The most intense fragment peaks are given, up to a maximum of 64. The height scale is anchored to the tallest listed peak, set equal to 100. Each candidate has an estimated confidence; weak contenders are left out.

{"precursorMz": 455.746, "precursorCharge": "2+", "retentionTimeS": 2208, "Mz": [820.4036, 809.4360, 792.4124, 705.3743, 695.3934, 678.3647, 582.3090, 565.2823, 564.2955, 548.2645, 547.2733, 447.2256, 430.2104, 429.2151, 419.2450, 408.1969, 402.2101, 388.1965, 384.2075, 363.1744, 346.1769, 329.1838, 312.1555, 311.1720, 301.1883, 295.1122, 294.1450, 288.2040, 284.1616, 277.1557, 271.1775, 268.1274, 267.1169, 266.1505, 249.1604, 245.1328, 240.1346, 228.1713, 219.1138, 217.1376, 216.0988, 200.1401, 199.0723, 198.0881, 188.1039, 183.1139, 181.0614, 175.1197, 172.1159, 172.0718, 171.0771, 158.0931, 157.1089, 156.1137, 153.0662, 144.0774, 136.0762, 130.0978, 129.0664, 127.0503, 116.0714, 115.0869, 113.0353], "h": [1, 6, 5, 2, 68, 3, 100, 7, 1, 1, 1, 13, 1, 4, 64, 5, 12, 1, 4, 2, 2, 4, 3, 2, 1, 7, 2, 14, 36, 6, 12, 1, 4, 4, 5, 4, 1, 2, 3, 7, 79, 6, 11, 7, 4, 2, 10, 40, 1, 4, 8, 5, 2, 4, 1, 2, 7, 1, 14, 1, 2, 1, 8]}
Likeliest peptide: TNIYMLR
Conf.: secure
Molecular formula: C40H67N11O11S
Share of listed intensity explained: 75%
Backbone bonds with an ion: 6 of 6
Organism: Homo sapiens
Neutral mass: 909.477 Da
Residues whose order the peaks leave open: none
Peak identities:
- immonium Y, 136.08
- y1-H2O, 157.11
- y1-NH3, 158.09
- y1, 175.12
- a2, 188.10
- b2-H2O, 198.09
- b2-NH3, 199.07
- b2, 216.10
- internal ML-CO, 217.14
- internal ML, 245.13
- internal IY-CO, 249.16
- internal YM-CO, 267.12
- y2-NH3, 271.18
- internal IY, 277.16
- y2, 288.20
- internal YM, 295.11
- a3, 301.19
- b3-H2O, 311.17
- b3-NH3, 312.16
- b3, 329.18
- internal IYM, 408.20
- y3, 419.25
- y4-H2O, 564.30
- y4-NH3, 565.28
- y4, 582.31
- y5-NH3, 678.36
- y5, 695.39
- y6-NH3, 792.41
- y6, 809.44

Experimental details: Species: Homo sapiens. For these spectra the fragmentation method was HCD.